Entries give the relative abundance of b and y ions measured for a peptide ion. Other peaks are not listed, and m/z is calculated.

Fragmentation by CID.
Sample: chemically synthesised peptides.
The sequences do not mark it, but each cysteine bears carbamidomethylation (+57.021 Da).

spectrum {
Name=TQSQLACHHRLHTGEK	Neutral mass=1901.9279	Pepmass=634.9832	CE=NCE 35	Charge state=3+
[230.1135,70] "b2"
[434.2245,10] "y4"
[489.2674,40] "y8(2+)"
[558.2882,20] "b5"
[610.2911,30] "b10(2+)"
[629.3253,90] "b6"
[673.3307,130] "y11(2+)"
[684.3675,20] "y6"
[729.8728,100] "y12(2+)"
[735.3625,10] "b12(2+)"
[785.8864,20] "b13(2+)"
[793.9020,150] "y13(2+)"
[837.4181,999] "y14(2+)"
[878.9185,60] "b15(2+)"
[926.4149,10] "b8"
}

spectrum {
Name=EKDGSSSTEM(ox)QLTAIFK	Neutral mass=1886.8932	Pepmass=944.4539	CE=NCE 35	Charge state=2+
[294.1812,545] "y2"
[373.1718,182] "b3"
[407.2653,545] "y3"
[478.3024,636] "y4"
[579.3501,908] "y5"
[604.2573,91] "b6"
[655.2825,91] "b12(2+)"
[691.2893,182] "b7"
[692.4341,363] "y6"
[705.8063,91] "b13(2+)"
[741.3248,272] "b14(2+)"
[792.3370,182] "b8"
[797.8669,272] "b15(2+)"
[815.8851,182] "y15(2+)"
[820.4927,363] "y7"
[871.4011,272] "b16(2+)"
[879.9326,999] "y16(2+)"
[921.3796,454] "b9"
[967.5281,818] "y8"
[1068.4150,272] "b10"
[1096.5707,545] "y9"
[1197.6184,726] "y10"
[1284.6504,908] "y11"
[1309.5576,363] "b12"
[1371.6825,908] "y12"
[1410.6053,182] "b13"
[1458.7145,182] "y13"
[1481.6425,454] "b14"
[1515.7360,999] "y14"
[1594.7264,999] "b15"
[1630.7629,726] "y15"
[1741.7949,182] "b16"
}

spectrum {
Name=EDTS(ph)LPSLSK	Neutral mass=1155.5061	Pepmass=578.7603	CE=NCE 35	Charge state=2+
[234.1448,80] "y2"
[245.0768,50] "b2"
[346.1245,60] "b3"
[347.2289,30] "y3"
[406.2017,30] "y7(2+)"
[434.2609,10] "y4"
[456.7255,90] "y8(2+)"
[513.1229,999] "b4"
[514.2390,410] "y9(2+)"
[531.3137,50] "y5"
[626.2069,50] "b5"
[811.3961,240] "y7"
[912.4438,170] "y8"
[923.3758,10] "b8"
[1010.4078,20] "b9"
}

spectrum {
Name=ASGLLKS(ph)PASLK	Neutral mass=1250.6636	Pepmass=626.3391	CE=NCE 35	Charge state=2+
[216.0979,30] "b3"
[260.1969,70] "y2"
[285.6841,10] "b6(2+)"
[329.1819,150] "b4"
[341.6622,20] "y6(2+)"
[347.2289,180] "y3"
[369.1833,40] "b7(2+)"
[405.7097,40] "y7(2+)"
[418.2660,10] "y4"
[442.2660,300] "b5"
[453.2282,30] "b9(2+)"
[462.2517,60] "y8(2+)"
[496.7443,20] "b10(2+)"
[515.3188,999] "y5"
[518.7938,90] "y9(2+)"
[547.3045,310] "y10(2+)"
[553.2863,60] "b11(2+)"
[570.3610,160] "b6"
[590.8205,250] "y11(2+)"
[682.3171,190] "y6"
[737.3593,90] "b7"
[810.4121,350] "y7"
[834.4121,10] "b8"
[905.4492,100] "b9"
[923.4962,270] "y8"
[992.4813,60] "b10"
[1036.5802,10] "y9"
[1093.6017,20] "y10"
[1105.5653,40] "b11"
}

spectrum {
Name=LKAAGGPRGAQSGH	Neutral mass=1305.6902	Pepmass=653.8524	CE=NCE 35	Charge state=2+
[213.0982,40] "y2"
[242.1863,60] "b2"
[300.1302,100] "y3"
[313.2234,50] "b3"
[356.6779,20] "y7(2+)"
[384.2605,40] "b4"
[428.1888,10] "y4"
[441.2820,30] "b5"
[462.2257,40] "y10(2+)"
[498.3035,190] "b6"
[499.2259,20] "y5"
[504.2909,20] "b11(2+)"
[533.2629,999] "y12(2+)"
[547.8069,30] "b12(2+)"
[556.2474,60] "y6"
[576.3176,80] "b13(2+)"
[597.3104,260] "y13(2+)"
[712.3485,10] "y7"
[751.4573,70] "b8"
[808.4788,20] "b9"
[809.4012,150] "y8"
[866.4227,170] "y9"
[879.5159,100] "b10"
[923.4442,450] "y10"
[994.4813,280] "y11"
[1007.5745,230] "b11"
[1065.5184,480] "y12"
[1094.6066,90] "b12"
[1151.6279,420] "b13"
}

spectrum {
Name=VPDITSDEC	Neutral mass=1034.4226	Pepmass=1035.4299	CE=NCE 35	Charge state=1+
[312.1554,20] "b3"
[423.1180,30] "y3"
[425.2395,120] "b4"
[510.1501,60] "y4"
[526.2871,170] "b5"
[611.1978,300] "y5"
[613.3192,60] "b6"
[724.2818,140] "y6"
[728.3461,849] "b7"
[839.3087,260] "y7"
[857.3887,999] "b8"
[936.3615,330] "y8"
}

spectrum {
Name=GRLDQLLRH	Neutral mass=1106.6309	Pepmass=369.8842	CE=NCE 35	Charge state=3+
[156.0768,280] "y1"
[156.5926,30] "y2(2+)"
[213.1346,90] "y3(2+)"
[214.1299,40] "b2"
[221.6241,20] "b4(2+)"
[269.6766,170] "y4(2+)"
[285.6534,100] "b5(2+)"
[312.1779,260] "y2"
[327.2139,20] "b3"
[333.7059,250] "y5(2+)"
[342.1954,100] "b6(2+)"
[391.2194,10] "y6(2+)"
[425.2619,999] "y3"
[442.2408,539] "b4"
[447.7614,40] "y7(2+)"
[476.7880,649] "b8(2+)"
[538.3460,260] "y4"
[570.2994,470] "b5"
[666.4045,20] "y5"
[683.3835,100] "b6"
[796.4676,10] "b7"
}

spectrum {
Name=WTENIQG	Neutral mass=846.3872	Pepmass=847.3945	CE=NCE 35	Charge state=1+
[288.1343,10] "b2"
[417.1768,20] "b3"
[431.2249,20] "y4"
[531.2198,120] "b4"
[560.2675,50] "y5"
[644.3038,999] "b5"
[661.3151,30] "y6"
[772.3624,380] "b6"
}

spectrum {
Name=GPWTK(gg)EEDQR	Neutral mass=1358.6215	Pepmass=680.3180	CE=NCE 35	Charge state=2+
[303.1775,999] "y2"
[341.1608,130] "b3"
[342.6768,10] "b5(2+)"
[407.1981,10] "b6(2+)"
[418.2045,190] "y3"
[442.2085,90] "b4"
[459.7174,30] "y6(2+)"
[510.2412,50] "y7(2+)"
[529.2329,20] "b8(2+)"
[547.2471,260] "y4"
[593.2622,10] "b9(2+)"
[603.2809,360] "y8(2+)"
[651.8073,240] "y9(2+)"
[684.3464,20] "b5"
[813.3890,150] "b6"
[918.4276,380] "y6"
[942.4316,140] "b7"
[1019.4752,509] "y7"
[1057.4585,679] "b8"
[1185.5171,90] "b9"
[1205.5546,100] "y8"
}

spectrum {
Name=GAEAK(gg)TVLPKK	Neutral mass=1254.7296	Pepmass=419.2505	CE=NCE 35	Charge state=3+
[129.0659,70] "b2"
[147.1128,10] "y1"
[186.6339,20] "y3(2+)"
[243.1759,40] "y4(2+)"
[258.1085,30] "b3"
[292.7101,10] "y5(2+)"
[329.1456,30] "b4"
[343.2340,50] "y6(2+)"
[372.2605,360] "y3"
[386.2034,40] "b7(2+)"
[442.7455,30] "b8(2+)"
[464.3029,150] "y7(2+)"
[485.3446,220] "y4"
[491.2718,40] "b9(2+)"
[499.8215,539] "y8(2+)"
[555.3193,240] "b10(2+)"
[564.3428,999] "y9(2+)"
[571.2834,130] "b5"
[584.4130,40] "y5"
[599.8613,10] "y10(2+)"
[672.3311,30] "b6"
[685.4607,40] "y6"
[771.3995,40] "b7"
}

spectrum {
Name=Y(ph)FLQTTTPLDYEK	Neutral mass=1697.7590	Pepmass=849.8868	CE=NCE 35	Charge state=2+
[276.1554,20] "y2"
[382.6949,10] "y6(2+)"
[391.1053,230] "b2"
[439.2187,80] "y3"
[483.7426,20] "y8(2+)"
[504.1894,240] "b3"
[534.2664,30] "y9(2+)"
[554.2457,190] "y4"
[598.2957,20] "y10(2+)"
[632.2480,230] "b4"
[654.8377,80] "y11(2+)"
[667.3297,40] "y5"
[728.3719,140] "y12(2+)"
[733.2957,290] "b5"
[764.3825,999] "y6"
[834.3433,470] "b6"
[865.4302,350] "y7"
[935.3911,310] "b7"
[966.4778,440] "y8"
[1032.4438,30] "b8"
[1067.5255,639] "y9"
[1145.5278,90] "b9"
[1195.5841,280] "y10"
[1260.5548,50] "b10"
[1308.6682,90] "y11"
[1423.6182,30] "b11"
[1552.6608,50] "b12"
}